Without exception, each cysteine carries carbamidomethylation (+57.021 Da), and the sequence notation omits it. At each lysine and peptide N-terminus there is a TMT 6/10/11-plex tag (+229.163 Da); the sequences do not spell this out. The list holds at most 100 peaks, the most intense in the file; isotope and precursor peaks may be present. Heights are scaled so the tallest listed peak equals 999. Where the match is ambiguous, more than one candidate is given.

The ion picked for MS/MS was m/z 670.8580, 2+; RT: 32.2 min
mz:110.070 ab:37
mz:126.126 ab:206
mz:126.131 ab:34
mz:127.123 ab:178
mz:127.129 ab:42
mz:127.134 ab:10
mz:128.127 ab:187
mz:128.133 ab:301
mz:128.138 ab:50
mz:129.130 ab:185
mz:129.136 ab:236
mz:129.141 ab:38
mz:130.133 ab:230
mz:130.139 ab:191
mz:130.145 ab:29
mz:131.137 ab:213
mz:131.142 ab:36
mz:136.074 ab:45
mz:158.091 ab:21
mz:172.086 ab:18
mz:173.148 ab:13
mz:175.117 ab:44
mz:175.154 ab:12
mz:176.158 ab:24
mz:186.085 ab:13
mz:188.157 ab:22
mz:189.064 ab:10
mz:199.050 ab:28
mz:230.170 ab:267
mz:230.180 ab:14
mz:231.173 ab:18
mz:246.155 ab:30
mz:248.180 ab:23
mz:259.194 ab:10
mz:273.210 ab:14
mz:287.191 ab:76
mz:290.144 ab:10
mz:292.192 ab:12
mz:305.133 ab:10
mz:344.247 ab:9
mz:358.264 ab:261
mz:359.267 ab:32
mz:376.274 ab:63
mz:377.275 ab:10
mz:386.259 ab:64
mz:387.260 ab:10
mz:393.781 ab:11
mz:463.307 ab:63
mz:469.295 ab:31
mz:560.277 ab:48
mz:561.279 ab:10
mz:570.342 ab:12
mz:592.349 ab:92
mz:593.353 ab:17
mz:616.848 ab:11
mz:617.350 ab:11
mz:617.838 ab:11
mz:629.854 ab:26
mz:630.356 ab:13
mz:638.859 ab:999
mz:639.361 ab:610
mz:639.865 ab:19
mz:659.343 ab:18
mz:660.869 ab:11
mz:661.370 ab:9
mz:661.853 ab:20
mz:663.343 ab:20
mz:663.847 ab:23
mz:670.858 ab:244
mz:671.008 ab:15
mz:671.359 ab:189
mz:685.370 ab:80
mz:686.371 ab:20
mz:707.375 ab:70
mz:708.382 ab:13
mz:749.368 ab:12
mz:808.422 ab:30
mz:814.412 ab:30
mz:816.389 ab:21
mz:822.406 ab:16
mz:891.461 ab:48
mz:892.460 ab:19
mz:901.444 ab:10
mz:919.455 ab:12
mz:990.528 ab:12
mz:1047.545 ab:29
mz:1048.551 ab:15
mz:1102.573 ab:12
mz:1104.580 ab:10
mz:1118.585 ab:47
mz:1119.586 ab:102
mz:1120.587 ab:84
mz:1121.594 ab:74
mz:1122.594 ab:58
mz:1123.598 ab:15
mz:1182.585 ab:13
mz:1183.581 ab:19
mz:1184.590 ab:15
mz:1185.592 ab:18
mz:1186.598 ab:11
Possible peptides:
  GVM[+15.9949]TDESK 99%
Modified residues: oxidation on M3
Molecular formula: C50[13C]8H99N11[15N]2O20S
Precursor mass error: -3.3 ppm
Intensity explained: 82%
Cleavages seen: 7 of 7
Precursor neutral mass: 1339.701 Da
Order taken from the database: none
Peak identities: [(126.126, "reporter ion"), (126.131, "reporter ion"), (127.123, "reporter ion"), (127.129, "reporter ion"), (127.134, "reporter ion"), (128.127, "reporter ion"), (128.133, "reporter ion"), (128.138, "reporter ion"), (129.130, "reporter ion"), (129.136, "reporter ion"), (129.141, "reporter ion"), (130.133, "reporter ion"), (130.139, "reporter ion"), (130.145, "reporter ion"), (131.137, "reporter ion"), (131.142, "reporter ion"), (230.170, "cleaved tag"), (231.173, "cleaved tag iso1"), (259.194, "a1+"), (287.191, "b1+"), (358.264, "a2+"), (359.267, "a2+ iso1"), (376.274, "y1+"), (377.275, "y1+ iso1"), (386.259, "b2+"), (387.260, "b2+ iso1"), (463.307, "y2+"), (469.295, "b3-CH4SO+"), (570.342, "b4-CH4SO+"), (592.349, "y3+"), (593.353, "y3+ iso1"), (638.859, "precursor-CH4SO++"), (639.361, "precursor-CH4SO++ iso1"), (639.865, "precursor-CH4SO++ iso2"), (661.853, "precursor-H2O++"), (670.858, "precursor++"), (671.359, "precursor++ iso1"), (685.370, "b5-CH4SO+"), (686.371, "b5-CH4SO+ iso1"), (707.375, "y4+"), (708.382, "y4+ iso1"), (749.368, "b5+"), (808.422, "y5+"), (814.412, "b6-CH4SO+"), (891.461, "y6-CH4SO+"), (892.460, "y6-CH4SO+ iso1"), (901.444, "b7-CH4SO+"), (990.528, "y7-CH4SO+")]

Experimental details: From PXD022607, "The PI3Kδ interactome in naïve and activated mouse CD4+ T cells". Taxonomy: Mus musculus. Sample conditions: material: CD4+ T cell blasts; extract: streptavidin affinity purification; mixed: p110δ-AviTag vs control pull-down, unstimulated vs TCR-stimulated. Enzyme used for proteolysis: trypsin. Spectra were recorded on Q Exactive Plus using HCD fragmentation.